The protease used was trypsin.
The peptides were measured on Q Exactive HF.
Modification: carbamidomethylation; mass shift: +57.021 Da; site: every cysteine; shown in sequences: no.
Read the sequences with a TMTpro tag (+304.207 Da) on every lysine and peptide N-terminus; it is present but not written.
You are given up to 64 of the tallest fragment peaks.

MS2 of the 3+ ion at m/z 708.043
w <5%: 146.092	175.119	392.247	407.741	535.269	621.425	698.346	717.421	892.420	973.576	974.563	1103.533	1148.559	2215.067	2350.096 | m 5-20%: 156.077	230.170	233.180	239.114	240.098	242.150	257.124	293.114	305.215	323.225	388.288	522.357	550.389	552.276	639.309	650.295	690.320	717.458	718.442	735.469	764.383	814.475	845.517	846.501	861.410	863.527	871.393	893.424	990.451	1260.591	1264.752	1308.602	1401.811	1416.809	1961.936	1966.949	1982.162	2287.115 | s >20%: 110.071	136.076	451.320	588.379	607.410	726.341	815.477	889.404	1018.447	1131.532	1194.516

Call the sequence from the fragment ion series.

The 3+ precursor at m/z 708.043 corresponds to a neutral mass of 2121.107 Da.

y-ion series, C-terminus onward, starting at 19.018 (water plus a proton):
y1 451.320: +432.302 = K(+304.21)
y2 550.389: +99.069 = V
y3 607.410: +57.021 = G
y4 735.469: +128.059 = Q
y5 863.527: +128.058 = Q
What is left from the last y ion to MH+: 1258.59 = residues not identified by this step

Reading from the N-terminal end, the b series starts at a proton (1.007):
b1 392.247: +391.240 = S with the terminal +304.21
b2 552.276: +160.029 = C(+57.02)
b3 639.309: +87.033 = S
b4 726.341: +87.032 = S
b5 889.404: +163.063 = Y
b6 1018.447: +129.043 = E
b7 1131.532: +113.085 = L/I

The complement of y 863.527 lies 128.06 from b 1131.532: Q

matched_peptide = SCSSYELQQQGVK; calculated_mass = 2121.102 Da. The masses do not tell L from I, so that choice is not read from the ladders.

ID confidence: near certain, 99%
Labelled peaks: imm(Y) = 136.076, internal LQ = 242.150, internal QQ = 257.124, internal YE = 293.114, tag ion = 305.215, b1 = 392.247, y1 = 451.320, y2 = 550.389, b2 = 552.276, y3 = 607.410, b3 = 639.309, a4 = 698.346, y4-H2O = 717.458, y4-NH3 = 718.442, b4 = 726.341, y4 = 735.469, y5-NH3 = 846.501, a5 = 861.410, y5 = 863.527, b5-H2O = 871.393, b5 = 889.404, y6-NH3 = 974.563, a6 = 990.451, b6 = 1018.447, a7 = 1103.533, b7 = 1131.532
Probable second peptide in the scan: DDDIEEGDLPEHK (3+, m/z 707.36): b2 = 535.269, y2 = 588.379, b3 = 650.295, y3 = 717.421, y4 = 814.475, b5 = 892.420